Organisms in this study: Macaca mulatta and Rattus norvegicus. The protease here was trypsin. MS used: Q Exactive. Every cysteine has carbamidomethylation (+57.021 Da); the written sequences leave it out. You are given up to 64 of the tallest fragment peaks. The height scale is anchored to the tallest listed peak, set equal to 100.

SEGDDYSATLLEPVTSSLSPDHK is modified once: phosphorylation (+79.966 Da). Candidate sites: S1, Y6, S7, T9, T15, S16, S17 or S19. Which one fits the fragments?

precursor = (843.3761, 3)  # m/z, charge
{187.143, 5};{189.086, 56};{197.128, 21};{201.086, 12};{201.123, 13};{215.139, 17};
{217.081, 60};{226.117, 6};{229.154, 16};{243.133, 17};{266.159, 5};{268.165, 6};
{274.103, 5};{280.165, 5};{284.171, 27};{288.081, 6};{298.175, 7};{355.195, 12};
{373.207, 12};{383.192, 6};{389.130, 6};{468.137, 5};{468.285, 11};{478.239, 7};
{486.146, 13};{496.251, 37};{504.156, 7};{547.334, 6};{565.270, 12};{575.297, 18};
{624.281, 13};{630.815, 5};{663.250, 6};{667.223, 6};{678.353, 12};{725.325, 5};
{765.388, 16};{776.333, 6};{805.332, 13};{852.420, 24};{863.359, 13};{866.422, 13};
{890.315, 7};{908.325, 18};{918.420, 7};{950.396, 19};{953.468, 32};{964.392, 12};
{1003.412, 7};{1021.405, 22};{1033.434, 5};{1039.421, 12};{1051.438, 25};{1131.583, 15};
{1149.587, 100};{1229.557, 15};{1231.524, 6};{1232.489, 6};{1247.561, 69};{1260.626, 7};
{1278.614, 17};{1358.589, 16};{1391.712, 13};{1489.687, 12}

The modification resides on S19; written in full, SEGDDYSATLLEPVTSSLS(ph)PDHK. Supporting ion data: y5 at 663.250 and y6 at 776.333. Fit: S19, not S17. Fits S19, not S16: y5 at 663.250, y6 at 776.333 and y7 at 863.359. Placement on S19 fits y6 at 776.333, y7 at 863.359 and y8 at 950.396; placement on T15 does not.

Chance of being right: 0.99
Fragment annotation: [(1149.587, "y11-98"), (1247.561, "y11"), (217.081, "b2"), (189.086, "a2"), (496.251, "y4"), (953.468, "y9-98"), (284.171, "y2"), (1051.438, "y9"), (852.420, "y15^2+"), (1021.405, "b10-18"), (197.128, "PV internal"), (950.396, "y8"), (908.325, "b9-18"), (575.297, "y11-98^2+"), (215.139, "TL internal"), (1278.614, "y12-98"), (243.133, "LE internal"), (1358.589, "y12-18"), (765.388, "y7-98"), (1229.557, "y11-18"), (1391.712, "y13-98"), (486.146, "b5-18"), (201.123, "VT internal"), (863.359, "y7"), (624.281, "y11^2+"), (565.270, "y5-98"), (1489.687, "y13"), (678.353, "y6-98"), (1039.421, "b10"), (373.207, "SATL internal"), (504.156, "b5"), (298.175, "PVT internal"), (478.239, "y4-18"), (383.192, "y7-98^2+"), (776.333, "y6"), (389.130, "b4"), (663.250, "y5"), (288.081, "GDD internal"), (667.223, "b6"), (274.103, "b3"), (266.159, "y2-18"), (187.143, "TL-28 internal"), (280.165, "PVT-18 internal"), (1033.434, "y9-18")]